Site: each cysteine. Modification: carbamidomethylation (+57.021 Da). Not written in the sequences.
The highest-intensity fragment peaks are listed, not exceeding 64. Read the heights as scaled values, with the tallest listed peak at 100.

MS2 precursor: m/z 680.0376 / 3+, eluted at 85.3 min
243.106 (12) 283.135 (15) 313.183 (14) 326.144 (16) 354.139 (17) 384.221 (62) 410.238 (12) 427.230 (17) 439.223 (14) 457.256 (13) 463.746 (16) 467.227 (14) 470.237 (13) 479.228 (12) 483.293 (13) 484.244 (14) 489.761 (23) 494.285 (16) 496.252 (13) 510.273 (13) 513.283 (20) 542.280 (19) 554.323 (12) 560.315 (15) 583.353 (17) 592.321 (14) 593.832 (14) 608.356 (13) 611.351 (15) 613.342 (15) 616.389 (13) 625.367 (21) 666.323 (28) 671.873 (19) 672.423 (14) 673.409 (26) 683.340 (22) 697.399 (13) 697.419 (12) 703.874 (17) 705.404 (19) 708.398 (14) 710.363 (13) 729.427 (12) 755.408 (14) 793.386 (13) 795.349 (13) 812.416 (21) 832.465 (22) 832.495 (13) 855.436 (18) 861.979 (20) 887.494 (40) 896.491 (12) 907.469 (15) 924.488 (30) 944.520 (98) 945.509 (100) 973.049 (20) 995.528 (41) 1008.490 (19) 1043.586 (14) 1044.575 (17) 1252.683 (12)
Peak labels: internal-GNA = 243.11, b_5-NH3 = 354.14, b_6-NH3 = 467.23, b_9-NH3 = 666.32, b_9 = 683.34, y_10 = 887.49, a_12 = 896.49, b_12-NH3 = 907.47, b_12 = 924.49, y_11 = 944.52, b_13 = 995.53, y_12 = 1043.59
Suggested sequence: GGNAALGAAIGAAVGGGTGALIGNK
Confidence: probable, 90%
Alternative assignments: none found
PTMs: none
Elemental formula: C86H148N28O29
Error: -2.8 ppm
Matched intensity: 27%
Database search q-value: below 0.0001

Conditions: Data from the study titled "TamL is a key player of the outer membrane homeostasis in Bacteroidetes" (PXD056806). The sample was sourced from Flavobacterium johnsoniae. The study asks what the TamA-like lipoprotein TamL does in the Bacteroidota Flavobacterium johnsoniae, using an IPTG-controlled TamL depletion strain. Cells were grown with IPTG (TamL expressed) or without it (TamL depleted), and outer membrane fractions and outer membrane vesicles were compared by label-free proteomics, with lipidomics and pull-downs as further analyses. Recorded for this sample: medium: CYE medium. Proteins were cut into peptides with trypsin. The measurements were made on timsTOF Pro.